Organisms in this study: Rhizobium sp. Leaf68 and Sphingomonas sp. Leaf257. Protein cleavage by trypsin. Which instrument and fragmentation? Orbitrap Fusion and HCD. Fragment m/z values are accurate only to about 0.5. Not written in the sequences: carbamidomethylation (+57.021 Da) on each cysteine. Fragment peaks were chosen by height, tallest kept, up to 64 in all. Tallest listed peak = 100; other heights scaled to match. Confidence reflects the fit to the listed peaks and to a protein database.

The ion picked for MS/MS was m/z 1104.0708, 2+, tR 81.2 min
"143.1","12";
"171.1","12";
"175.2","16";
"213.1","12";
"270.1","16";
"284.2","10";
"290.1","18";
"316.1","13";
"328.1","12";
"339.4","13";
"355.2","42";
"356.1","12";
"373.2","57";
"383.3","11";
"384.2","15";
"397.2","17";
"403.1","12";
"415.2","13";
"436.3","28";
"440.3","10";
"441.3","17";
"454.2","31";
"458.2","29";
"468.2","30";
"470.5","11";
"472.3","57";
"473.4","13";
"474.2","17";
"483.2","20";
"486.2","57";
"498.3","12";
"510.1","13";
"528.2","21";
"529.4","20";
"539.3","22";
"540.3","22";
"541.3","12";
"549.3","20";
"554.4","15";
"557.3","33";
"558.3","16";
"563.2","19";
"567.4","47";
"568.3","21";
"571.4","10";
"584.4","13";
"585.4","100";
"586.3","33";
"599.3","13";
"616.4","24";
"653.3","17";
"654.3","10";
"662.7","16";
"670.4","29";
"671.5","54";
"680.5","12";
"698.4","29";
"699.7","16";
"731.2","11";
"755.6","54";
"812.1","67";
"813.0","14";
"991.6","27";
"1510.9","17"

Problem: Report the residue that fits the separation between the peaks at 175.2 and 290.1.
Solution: They sit 114.9 apart, and that matches aspartate (D) (residue mass 115.0).

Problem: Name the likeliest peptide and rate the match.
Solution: GISDIVLPAPQANAEDAAALDR
Estimated probability: 99%
Not ruled out: none close

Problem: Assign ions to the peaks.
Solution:
- b6, 585.4
- y16^2, 812.1
- b5, 486.2
- b4, 373.2
- y13^2, 671.5
- y15^2, 755.6
- b6-H2O, 567.4
- b4-H2O, 355.2
- a6, 557.3
- b6 isotope, 586.3
- b5-H2O, 468.2
- a7, 670.4
- a5, 458.2
- b7, 698.4
- y6, 616.4
- b6-H2O isotope, 568.3
- y5-NH3, 528.2
- y2, 290.1
- y4, 474.2
- y1, 175.2
- y6-NH3, 599.3
- b4-H2O isotope, 356.1
- b2, 171.1
- b7-H2O, 680.5
- y3, 403.1
- a2, 143.1
- y7, 731.2

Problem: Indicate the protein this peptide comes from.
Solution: Beta-lactamase family protein (N4G62_06050, A0ABU5LNT9, Sphingomonas sanguinis), residues 349 to 370.

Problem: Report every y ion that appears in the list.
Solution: y1, y2, y3, y4, y6, y7, y13, y15 and y16.